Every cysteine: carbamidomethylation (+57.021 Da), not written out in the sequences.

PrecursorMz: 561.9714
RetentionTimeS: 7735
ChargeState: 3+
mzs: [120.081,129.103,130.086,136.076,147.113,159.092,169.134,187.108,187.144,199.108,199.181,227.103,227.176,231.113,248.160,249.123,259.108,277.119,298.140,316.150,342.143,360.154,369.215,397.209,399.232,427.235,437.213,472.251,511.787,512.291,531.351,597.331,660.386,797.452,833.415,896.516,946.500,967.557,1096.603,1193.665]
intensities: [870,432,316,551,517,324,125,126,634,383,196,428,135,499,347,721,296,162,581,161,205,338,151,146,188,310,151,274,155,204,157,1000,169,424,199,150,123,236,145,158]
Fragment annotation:
mz,ion
147.113,y1 +K
248.160,y2 +T
531.351,y5 +GLL
660.386,y6 +E
797.452,y7 +H
399.232,y7^2
896.516,y8 +V
967.557,y9 +A
1096.603,y10 +E
1193.665,y11 +P
597.331,y11^2
277.119,b2 +EF
129.103,y1-H2O
130.086,y1-NH3
259.108,b2-H2O
360.154,b3-H2O
249.123,a2
199.108,PE-CO internal
199.181,LL-CO internal
227.103,PE internal
227.176,LL internal
298.140,PEA internal
397.209,PEAV internal
437.213,EAVH internal
120.081,immonium F
Proposed sequence: EFTIPEAVHEGLLTK [very strong, 99%]
Elemental formula: C77H122N18O24
Calculated monoisotopic mass: 1682.8879 Da
Precursor mass error: +2.6 ppm
Explained intensity: 68%
Neutral mass: 1682.892 Da

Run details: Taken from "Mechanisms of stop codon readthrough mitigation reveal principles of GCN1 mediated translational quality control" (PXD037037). Organisms in this study: Caenorhabditis elegans and Homo sapiens. The digesting enzyme was trypsin. Data were collected with HCD fragmentation on Q Exactive HF.